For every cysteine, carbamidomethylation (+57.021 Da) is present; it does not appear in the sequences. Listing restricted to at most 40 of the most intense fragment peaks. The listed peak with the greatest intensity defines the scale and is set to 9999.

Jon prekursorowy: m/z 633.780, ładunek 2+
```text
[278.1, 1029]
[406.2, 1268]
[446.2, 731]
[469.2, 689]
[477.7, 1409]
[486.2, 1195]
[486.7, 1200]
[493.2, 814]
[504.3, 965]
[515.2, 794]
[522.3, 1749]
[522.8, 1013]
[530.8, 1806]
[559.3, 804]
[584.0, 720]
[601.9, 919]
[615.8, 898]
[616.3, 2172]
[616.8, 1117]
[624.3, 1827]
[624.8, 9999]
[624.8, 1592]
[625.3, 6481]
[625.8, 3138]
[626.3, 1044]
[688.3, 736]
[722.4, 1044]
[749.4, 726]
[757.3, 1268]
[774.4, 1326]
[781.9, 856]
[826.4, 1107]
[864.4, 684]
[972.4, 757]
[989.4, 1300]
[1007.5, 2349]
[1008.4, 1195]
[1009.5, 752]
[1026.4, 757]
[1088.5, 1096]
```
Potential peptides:
  QMGSNKGASQAGM [0.99]
PTMs: none; Bond coverage: 7 of 12; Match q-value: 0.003; Observed mass: 1265.545 Da; Order not fixed by the main ion series: Q1-M2, G3-N5, K6-A8
Annotation: y3 at 278.1, y4 at 406.2, y5 at 493.2, y11^2 at 504.3, b11^2 at 530.8, b12^2 at 559.3, parent-H2O^2 at 624.8, y8 at 749.4, b8-NH3 at 757.3, b8 at 774.4, b10-NH3 at 972.4, b10 at 989.4, y11 at 1007.5, y11 iso1 at 1008.4

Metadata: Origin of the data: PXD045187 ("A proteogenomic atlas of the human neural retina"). This one is from Homo sapiens. The sample: material: neural retina; clinical group: healthy (no visual impairment). Proteins were subjected to digestion with chymotrypsin. Mass spectrometer: timsTOF Pro 2. Expect fragment mass errors of up to 0.5 m/z.